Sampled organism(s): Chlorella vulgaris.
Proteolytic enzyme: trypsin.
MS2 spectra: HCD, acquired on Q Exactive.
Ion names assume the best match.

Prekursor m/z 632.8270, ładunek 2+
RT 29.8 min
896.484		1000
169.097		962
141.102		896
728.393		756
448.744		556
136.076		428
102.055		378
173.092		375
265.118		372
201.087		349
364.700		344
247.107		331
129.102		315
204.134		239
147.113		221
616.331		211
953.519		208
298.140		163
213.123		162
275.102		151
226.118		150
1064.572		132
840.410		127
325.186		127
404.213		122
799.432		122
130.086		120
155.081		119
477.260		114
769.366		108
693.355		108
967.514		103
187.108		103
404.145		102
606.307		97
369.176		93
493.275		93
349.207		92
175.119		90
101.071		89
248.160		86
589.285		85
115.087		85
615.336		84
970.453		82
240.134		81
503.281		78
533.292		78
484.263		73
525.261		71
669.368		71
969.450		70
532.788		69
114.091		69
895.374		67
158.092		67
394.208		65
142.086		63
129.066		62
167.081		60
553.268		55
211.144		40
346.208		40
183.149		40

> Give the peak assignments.
y1	147.113
y2	204.134
y4	404.213
y5	503.281
y7	728.393
y7^2	364.700
y8	799.432
y9	896.484
y9^2	448.744
y10	967.514
y10^2	484.263
y11	1064.572
y11^2	532.788
b2	201.087
b3	298.140
b4	369.176
y1-H2O	129.102
y1-NH3	130.086
y2-NH3	187.108
a2	173.092
internal-PA-CO	141.102
internal-PA	169.097
internal-PQ	226.118
internal-APA	240.134
internal-PQV	325.186
internal-PAPQ	394.208
internal-PAPQV	493.275
imm Q	101.071
imm E	102.055
y11^2 13C	533.292

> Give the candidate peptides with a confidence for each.
AEPAPAPQVAEGK
Confidence in the match: near certain

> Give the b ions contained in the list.
b2, b3 and b4.